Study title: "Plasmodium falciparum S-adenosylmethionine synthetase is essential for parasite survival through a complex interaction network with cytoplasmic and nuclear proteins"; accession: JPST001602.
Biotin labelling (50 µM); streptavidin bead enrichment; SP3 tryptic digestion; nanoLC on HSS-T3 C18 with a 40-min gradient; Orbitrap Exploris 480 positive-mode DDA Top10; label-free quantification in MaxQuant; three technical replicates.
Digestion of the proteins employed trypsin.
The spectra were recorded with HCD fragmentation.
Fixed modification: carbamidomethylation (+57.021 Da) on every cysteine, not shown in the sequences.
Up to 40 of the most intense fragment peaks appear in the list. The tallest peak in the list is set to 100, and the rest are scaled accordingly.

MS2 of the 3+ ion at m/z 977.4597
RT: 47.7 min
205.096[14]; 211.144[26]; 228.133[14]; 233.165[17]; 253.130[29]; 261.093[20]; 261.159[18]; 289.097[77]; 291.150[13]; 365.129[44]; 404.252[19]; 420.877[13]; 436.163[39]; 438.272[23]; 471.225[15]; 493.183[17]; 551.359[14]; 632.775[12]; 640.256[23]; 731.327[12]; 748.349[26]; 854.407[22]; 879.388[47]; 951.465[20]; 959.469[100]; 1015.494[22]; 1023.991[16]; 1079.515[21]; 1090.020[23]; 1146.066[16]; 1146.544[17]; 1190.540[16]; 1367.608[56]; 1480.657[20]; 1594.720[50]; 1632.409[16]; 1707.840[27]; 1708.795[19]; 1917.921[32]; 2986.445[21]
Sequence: GFCQFIMEPILNLCQSIMNDDKEK (99%)
Mods: only the fixed ones
Chemical formula: C126H200N32O40S4
Explained intensity: 80%
Order taken from the database: G1-F2, I6-M7, P9-I10, C14-Q15, S16-I17, N19-D21, K22-K24
Ions assigned:
* 404.252 = y3
* 748.349 = y6
* 879.388 = y7
* 1079.515 = y9
* 1367.608 = y11
* 1480.657 = y12
* 1594.720 = y13
* 854.407 = y14^2+
* 1917.921 = y16
* 959.469 = y16^2+
* 1023.991 = y17^2+
* 1146.066 = y19^2+
* 205.096 = b2
* 365.129 = b3
* 493.183 = b4
* 640.256 = b5
* 731.327 = y6-17
* 1190.540 = y10-17
* 1015.494 = y17-17^2+
* 211.144 = internal PI
* 228.133 = internal LN
* 233.165 = internal FI-28
* 261.093 = internal ME
* 261.159 = internal FI
* 289.097 = internal CQ
* 436.163 = internal FCQ
* 438.272 = internal PILN
* 471.225 = internal IMEP
* 551.359 = internal PILNL